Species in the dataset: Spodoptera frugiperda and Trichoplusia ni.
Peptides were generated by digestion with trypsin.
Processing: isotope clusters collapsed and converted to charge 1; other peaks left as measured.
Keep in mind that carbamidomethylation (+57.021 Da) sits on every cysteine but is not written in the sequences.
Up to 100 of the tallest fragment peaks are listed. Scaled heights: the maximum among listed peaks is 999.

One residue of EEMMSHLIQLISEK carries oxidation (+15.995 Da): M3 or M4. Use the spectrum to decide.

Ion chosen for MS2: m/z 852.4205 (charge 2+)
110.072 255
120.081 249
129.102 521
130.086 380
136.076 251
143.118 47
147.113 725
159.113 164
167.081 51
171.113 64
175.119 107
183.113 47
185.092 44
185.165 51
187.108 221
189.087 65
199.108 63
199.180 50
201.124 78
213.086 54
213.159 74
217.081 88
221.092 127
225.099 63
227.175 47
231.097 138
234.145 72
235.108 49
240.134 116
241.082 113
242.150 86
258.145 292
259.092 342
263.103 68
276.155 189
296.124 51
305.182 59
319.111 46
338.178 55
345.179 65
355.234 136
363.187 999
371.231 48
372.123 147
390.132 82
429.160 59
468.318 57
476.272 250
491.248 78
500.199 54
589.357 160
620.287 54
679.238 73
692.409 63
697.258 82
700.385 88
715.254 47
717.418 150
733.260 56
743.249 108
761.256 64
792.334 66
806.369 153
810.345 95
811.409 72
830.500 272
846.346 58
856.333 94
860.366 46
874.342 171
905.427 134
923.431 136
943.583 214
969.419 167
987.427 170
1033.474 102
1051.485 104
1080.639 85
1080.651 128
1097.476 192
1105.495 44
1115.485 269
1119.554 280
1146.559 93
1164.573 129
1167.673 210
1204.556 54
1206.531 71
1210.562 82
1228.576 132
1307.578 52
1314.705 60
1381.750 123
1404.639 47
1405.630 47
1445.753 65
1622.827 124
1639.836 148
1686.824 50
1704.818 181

EEMM[+15.9949]SHLIQLISEK, with M4 as the site. ion(s): b3 at 390.132 and y11 at 1314.705 | fits: M4 | does not fit: M3.

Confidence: 99%
Matched peaks:
  147.113 y1
  276.155 y2
  363.187 y3
  476.272 y4
  589.357 y5
  717.418 y6
  830.500 y7
  943.583 y8
  1080.639 y9
  1167.673 y10
  1314.705 y11
  1445.753 y12
  259.092 b2
  390.132 b3
  761.256 b6
  874.342 b7
  987.427 b8
  1115.485 b9
  1228.576 b10
  129.102 y1-H2O
  130.086 y1-NH3
  258.145 y2-H2O
  345.179 y3-H2O
  700.385 y6-NH3
  1381.750 y12-CH4SO
  241.082 b2-H2O
  372.123 b3-H2O
  697.258 b6-CH4SO
  743.249 b6-H2O
  810.345 b7-CH4SO
  856.333 b7-H2O
  923.431 b8-CH4SO
  969.419 b8-H2O
  1051.485 b9-CH4SO
  1097.476 b9-H2O
  1164.573 b10-CH4SO
  1210.562 b10-H2O
  231.097 a2
  733.260 a6
  846.346 a7
  183.113 IS-H2O internal
  189.087 SE-CO internal
  199.180 LI-CO internal
  201.124 IS internal
  217.081 SE internal
  225.099 SH internal
  227.175 LI internal
  242.150 IQ internal
  355.234 LIQ internal
  468.318 LIQL internal
  110.072 H immonium